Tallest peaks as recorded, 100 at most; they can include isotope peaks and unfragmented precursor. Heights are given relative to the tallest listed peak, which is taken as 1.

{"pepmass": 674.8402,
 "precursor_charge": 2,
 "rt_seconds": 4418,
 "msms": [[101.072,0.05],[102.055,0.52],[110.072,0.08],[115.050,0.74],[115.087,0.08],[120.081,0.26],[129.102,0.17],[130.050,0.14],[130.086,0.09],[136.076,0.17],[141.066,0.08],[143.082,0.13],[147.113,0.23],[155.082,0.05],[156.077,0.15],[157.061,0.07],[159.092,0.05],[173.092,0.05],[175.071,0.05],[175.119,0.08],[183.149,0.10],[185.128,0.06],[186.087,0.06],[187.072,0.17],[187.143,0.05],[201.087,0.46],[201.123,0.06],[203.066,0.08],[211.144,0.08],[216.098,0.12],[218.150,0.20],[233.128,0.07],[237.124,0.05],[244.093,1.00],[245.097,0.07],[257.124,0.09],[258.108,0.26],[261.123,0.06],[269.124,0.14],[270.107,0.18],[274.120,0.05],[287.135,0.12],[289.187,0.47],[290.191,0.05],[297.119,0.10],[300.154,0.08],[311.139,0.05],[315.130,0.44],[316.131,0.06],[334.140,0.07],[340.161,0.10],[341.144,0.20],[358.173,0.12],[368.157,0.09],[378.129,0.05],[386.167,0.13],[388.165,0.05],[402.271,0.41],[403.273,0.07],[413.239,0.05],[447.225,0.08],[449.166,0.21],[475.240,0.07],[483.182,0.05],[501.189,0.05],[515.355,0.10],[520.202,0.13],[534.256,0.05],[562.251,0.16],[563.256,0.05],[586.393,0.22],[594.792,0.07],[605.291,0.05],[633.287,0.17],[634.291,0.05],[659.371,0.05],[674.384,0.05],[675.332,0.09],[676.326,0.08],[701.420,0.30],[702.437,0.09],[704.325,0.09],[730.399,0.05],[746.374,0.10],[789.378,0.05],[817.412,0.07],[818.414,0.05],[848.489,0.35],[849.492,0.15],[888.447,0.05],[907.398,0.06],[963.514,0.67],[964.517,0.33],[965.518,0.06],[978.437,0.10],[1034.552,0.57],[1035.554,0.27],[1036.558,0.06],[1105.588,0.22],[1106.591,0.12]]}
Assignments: 244.093 b3; 115.050 b2; 963.514 y9; 1034.552 y10; 102.055 E immonium; 289.187 y3; 201.087 int. EA; 315.130 b4; 402.271 y4; 848.489 y8; 964.517 y9 isotope; 701.420 y7; 1035.554 y10 isotope; 258.108 int. GEA; 120.081 F immonium; 147.113 y1; 1105.588 y11; 586.393 y6; 449.166 int. ADFD; 218.150 y2; 129.102 y1-H2O; 187.072 int. GE; 849.492 y8 isotope; 143.082 int. AA; 386.167 b5; 358.173 a5; 287.135 a4; 1106.591 y11 isotope; 216.098 a3; 297.119 b4-H2O; 515.355 y5; 130.086 y1-NH3; 368.157 b5-H2O; 115.087 int. AA-CO; 447.225 int. FDAI; 300.154 int. DAI; 403.273 y4 isotope; 334.140 int. ADF; 245.097 b3 isotope; 1036.558 y10 2nd isotope; 185.128 int. AI; 201.123 y2-NH3; 965.518 y9 2nd isotope; 316.131 b4 isotope; 378.129 int. DFD; 173.092 int. EA-CO; 483.182 b6-H2O; 413.239 int. DAII; 290.191 y3 isotope; 501.189 b6
Call: GGEAADFDAIIAAK 0.99
Explained intensity: 72%
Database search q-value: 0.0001

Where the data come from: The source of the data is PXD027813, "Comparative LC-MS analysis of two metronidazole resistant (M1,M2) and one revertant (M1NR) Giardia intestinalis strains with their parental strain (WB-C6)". Species sampled: Giardia lamblia ATCC 50803. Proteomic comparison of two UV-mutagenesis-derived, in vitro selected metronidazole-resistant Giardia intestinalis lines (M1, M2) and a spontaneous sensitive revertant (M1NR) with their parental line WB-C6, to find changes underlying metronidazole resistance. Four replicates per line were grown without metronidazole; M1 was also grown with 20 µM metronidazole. Experimental condition: material: trophozoite cells; medium: TYI-S-33; strain: WB-C6; genotype: parental, metronidazole sensitive. Enzyme used for proteolysis: trypsin. Recorded with HCD fragmentation (instrument: Q Exactive Plus).